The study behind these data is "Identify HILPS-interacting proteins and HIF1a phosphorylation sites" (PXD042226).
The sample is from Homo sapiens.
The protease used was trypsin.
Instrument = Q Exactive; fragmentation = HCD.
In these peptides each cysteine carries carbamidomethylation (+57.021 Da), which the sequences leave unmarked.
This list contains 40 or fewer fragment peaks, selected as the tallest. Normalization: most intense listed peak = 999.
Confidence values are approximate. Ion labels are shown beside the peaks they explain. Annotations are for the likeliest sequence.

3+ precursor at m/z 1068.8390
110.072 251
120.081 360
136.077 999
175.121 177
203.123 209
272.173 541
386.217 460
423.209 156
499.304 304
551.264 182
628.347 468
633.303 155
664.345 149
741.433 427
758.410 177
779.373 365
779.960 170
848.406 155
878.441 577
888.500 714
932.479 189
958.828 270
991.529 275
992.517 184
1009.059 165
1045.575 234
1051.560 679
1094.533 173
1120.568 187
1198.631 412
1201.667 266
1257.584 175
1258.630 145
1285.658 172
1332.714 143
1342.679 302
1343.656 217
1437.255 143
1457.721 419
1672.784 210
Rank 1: no reliable match
Measured neutral mass: 3203.495 Da